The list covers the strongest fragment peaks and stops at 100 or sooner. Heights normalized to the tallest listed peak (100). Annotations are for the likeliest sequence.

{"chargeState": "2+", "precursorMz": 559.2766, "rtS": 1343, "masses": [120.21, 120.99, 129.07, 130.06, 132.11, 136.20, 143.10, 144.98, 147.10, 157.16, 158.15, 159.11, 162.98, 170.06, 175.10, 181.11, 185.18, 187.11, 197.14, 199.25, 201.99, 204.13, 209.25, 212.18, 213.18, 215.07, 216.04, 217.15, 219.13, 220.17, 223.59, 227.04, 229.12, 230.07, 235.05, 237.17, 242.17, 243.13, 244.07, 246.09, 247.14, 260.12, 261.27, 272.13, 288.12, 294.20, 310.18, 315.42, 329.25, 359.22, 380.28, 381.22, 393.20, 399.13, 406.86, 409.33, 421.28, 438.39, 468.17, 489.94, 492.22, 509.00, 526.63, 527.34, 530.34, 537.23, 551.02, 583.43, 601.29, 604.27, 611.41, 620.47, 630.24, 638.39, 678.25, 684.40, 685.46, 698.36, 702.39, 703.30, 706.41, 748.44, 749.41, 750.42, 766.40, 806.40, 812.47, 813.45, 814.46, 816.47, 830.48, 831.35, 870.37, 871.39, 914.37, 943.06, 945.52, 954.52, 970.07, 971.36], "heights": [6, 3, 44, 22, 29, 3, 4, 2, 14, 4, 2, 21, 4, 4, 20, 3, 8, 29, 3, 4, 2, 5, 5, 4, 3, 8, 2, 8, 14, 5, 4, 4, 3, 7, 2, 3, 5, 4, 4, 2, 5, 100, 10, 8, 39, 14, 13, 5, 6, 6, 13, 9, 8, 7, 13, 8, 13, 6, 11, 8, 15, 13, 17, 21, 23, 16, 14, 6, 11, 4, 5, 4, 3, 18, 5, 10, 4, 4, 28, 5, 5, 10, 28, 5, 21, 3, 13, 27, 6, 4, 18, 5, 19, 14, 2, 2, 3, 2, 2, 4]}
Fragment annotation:
ion	m/z
y1-H2O	129.07
y1	147.10
imm W	159.11
a2	260.12
b2	288.12
y2	294.20
y3	393.20
b3-NH3	399.13
y8^2	509.00
y4	530.34
y5	601.29
y6-H2O	684.40
y6	702.39
y6 M+1	703.30
b7-H2O	806.40
y7-H2O	812.47
y7-NH3	813.45
y7-NH3 M+1	814.46
y7	830.48
y7 M+1	831.35
b8-NH3	954.52
Leading candidate: TWQTAHVM[Oxidation]K
Conf.: 0.99
Other contenders: none
Modified residues: oxidation on M8
Elemental formula: C49H76N14O14S
Calculated mass: 1116.5386 Da
Mass error: +0.0 ppm
Intensity explained: 39%
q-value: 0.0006
Observed mass: 1116.539 Da
Order not shown by the fragments: none

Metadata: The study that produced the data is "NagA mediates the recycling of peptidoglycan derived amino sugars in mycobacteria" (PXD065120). Species sampled: Mycolicibacterium smegmatis. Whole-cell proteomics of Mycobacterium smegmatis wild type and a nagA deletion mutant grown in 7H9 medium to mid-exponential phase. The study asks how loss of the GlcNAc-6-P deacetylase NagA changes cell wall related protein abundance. Conditions of this sample: material: whole cells; medium: Middlebrook 7H9; time: mid-exponential phase (OD600 0.8); genotype: wild type. The enzyme used for digestion was trypsin. Instrument | Orbitrap Fusion. Low-resolution MS/MS; allow 0.5 m/z on fragment masses.